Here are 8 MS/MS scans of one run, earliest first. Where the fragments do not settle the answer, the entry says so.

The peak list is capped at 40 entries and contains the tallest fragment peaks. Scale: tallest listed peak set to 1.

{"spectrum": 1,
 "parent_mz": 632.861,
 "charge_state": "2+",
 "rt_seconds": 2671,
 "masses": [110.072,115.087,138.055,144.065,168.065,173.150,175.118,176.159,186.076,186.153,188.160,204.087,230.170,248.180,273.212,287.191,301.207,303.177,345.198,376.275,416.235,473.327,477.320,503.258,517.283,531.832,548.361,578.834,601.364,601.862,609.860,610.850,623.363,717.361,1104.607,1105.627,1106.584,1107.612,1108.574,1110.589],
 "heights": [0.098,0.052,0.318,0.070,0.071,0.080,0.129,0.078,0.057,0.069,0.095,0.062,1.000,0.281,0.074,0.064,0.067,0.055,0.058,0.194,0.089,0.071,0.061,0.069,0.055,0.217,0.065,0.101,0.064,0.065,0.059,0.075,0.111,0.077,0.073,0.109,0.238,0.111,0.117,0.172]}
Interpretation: (+229.16)-ESAEAATK(+229.16)
ID confidence: 70%
Annotation:
376.275: y_1
477.320: y_2
548.361: y_3
517.283: b_3
717.361: b_5
230.170: tag ion

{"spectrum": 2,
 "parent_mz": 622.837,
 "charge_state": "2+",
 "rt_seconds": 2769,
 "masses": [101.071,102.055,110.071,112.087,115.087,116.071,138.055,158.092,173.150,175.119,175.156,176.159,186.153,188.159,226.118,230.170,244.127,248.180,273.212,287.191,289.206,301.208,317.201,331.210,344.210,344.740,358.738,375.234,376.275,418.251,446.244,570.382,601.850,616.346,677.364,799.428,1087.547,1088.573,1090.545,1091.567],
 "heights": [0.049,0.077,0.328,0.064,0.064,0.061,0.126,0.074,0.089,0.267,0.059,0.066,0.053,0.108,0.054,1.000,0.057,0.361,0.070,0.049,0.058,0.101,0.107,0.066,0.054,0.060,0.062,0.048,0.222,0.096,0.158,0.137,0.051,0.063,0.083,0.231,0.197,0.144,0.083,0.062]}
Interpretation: (+229.16)-SEPPTETVR
ID confidence: 98%
Chemical formula: C50[13C]4H90N13[15N]O19
Explained intensity: 43%
Order taken from the database: P3-E6, T7-V8
Annotation:
175.119: y_1
375.234: y_3
799.428: y_7
317.201: b_1
446.244: b_2
158.092: y_1-NH3
244.127: y_4-NH3²⁺
289.206: a_1
418.251: a_2
102.055: E immonium
112.087: R-NH3 immonium
230.170: tag ion

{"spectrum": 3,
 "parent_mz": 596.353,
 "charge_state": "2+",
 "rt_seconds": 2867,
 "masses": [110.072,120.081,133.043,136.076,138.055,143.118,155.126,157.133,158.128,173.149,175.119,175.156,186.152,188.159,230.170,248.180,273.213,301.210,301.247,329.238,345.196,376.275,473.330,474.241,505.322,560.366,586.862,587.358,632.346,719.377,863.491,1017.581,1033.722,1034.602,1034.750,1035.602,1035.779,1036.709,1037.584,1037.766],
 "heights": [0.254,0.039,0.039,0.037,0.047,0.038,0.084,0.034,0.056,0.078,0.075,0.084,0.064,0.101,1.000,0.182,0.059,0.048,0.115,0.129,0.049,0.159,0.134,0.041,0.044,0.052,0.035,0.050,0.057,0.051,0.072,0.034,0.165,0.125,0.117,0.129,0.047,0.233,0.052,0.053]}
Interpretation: (+229.16)-VSSESPK(+229.16)
ID confidence: 95%
Chemical formula: C46[13C]8H92N10[15N]2O17
Explained intensity: 40%
From protein: Immunoglobulin heavy constant mu (IGHM, H9GZQ9)
Protein positions: 128-134
Species: Equus caballus
Order taken from the database: S2-E4
Annotation:
376.275: y_1
473.330: y_2
560.366: y_3
329.238: b_1
632.346: b_4
719.377: b_5
301.247: a_1
230.170: tag ion

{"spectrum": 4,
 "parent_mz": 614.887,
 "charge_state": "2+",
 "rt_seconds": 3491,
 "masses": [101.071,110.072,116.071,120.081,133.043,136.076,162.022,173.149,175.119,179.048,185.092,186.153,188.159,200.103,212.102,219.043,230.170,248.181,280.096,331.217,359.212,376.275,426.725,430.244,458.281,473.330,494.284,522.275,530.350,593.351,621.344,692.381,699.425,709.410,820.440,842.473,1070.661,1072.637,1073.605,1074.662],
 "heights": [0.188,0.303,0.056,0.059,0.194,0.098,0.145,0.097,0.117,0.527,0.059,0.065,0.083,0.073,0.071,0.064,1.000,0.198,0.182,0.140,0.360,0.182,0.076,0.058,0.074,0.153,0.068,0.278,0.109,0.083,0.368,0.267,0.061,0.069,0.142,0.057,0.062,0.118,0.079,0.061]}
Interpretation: no reliable match

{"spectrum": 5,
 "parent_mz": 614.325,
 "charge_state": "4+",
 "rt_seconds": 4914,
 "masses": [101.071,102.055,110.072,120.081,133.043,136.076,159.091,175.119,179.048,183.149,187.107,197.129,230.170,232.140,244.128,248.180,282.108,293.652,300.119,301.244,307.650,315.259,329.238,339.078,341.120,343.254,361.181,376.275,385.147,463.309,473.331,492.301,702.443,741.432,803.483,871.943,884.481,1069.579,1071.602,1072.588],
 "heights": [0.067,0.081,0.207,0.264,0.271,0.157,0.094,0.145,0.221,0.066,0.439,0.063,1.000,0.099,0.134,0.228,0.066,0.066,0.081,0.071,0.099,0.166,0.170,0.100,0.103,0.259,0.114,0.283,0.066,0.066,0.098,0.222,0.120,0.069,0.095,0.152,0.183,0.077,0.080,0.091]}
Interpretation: (+229.16)-SHC(+57.02)IAEVK(+229.16)EDDLPSDLPA
ID confidence: 45%
Annotation:
187.107: y_2
307.650: b_3²⁺
871.943: b_11²⁺
102.055: E immonium
110.072: H immonium
133.043: C(cam) immonium
230.170: tag ion

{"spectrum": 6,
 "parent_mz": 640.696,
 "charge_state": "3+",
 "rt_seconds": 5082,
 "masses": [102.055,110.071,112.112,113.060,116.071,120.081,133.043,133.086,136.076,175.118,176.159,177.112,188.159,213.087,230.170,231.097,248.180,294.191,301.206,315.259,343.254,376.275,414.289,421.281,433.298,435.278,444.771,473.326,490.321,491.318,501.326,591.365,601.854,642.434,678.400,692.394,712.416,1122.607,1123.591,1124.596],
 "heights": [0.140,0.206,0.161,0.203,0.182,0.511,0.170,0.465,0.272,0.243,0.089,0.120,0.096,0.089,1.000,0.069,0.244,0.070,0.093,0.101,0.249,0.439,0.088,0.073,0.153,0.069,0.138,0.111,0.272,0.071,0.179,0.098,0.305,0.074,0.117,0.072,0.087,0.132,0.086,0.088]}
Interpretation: (+229.16)-TAVPNLC(+57.02)QLC(+57.02)VGK(+229.16) as its M+2 isotope
ID confidence: 75%
Annotation:
376.275: y_1
433.298: y_2
692.394: y_4
501.326: b_3
712.416: b_5
473.326: a_3
133.043: C(cam) immonium
230.170: tag ion

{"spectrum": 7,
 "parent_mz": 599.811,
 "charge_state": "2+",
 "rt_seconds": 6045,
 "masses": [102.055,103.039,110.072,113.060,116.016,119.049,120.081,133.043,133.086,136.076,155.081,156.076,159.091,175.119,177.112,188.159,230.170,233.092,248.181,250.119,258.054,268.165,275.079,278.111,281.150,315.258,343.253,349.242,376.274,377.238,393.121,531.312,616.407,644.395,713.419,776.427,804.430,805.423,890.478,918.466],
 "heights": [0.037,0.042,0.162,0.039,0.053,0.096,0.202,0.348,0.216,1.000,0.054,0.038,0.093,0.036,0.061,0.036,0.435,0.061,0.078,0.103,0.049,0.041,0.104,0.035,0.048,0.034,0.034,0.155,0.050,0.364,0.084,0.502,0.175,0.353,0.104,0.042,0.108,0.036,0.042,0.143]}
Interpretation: (+229.16)-FPGLC(+57.02)NYV
ID confidence: 95%
Chemical formula: C53[13C]4H84N11[15N]O14S
Explained intensity: 72%
Order taken from the database: P2-G3, Y7-V8
Annotation:
281.150: y_2
377.238: b_1
531.312: b_3
644.395: b_4
804.430: b_5
918.466: b_6
349.242: a_1
776.427: a_5
890.478: a_6
155.081: int(PG)
250.119: int(NY-CO)
268.165: int(PGL)
275.079: int(C(+57.02)N)
278.111: int(NY)
120.081: F immonium
133.043: C(cam) immonium
136.076: Y immonium
230.170: tag ion

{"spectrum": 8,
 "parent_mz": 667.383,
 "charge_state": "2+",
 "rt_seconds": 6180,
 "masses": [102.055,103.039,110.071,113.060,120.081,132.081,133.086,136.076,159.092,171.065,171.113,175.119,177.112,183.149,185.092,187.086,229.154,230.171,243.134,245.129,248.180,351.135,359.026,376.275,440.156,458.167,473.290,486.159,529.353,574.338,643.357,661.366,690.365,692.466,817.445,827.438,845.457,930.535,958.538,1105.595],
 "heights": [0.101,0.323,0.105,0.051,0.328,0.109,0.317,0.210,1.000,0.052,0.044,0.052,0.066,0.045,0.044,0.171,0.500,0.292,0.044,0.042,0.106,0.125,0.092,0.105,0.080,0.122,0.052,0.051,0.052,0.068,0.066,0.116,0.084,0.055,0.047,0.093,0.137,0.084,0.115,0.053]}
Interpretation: (+229.16)-GSVTSPSIFPL
ID confidence: 99%
Chemical formula: C59[13C]4H101N12[15N]O18
Explained intensity: 32%
Order taken from the database: G1-V3, P6-S7, P10-L11
Annotation:
229.154: y_2
473.290: b_3
574.338: b_4
661.366: b_5
845.457: b_7
958.538: b_8
1105.595: b_9
643.357: b_5-H2O
827.438: b_7-H2O
120.081: F immonium
230.171: tag ion

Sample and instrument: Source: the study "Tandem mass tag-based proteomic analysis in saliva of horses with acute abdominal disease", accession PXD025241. Source species: Equus caballus. Sample details: material: saliva; mixed conditions: acute abdominal disease and healthy horses with pooled internal standard. The peptides come from proteins digested with trypsin. Measurements were performed with Q Exactive Plus as the instrument.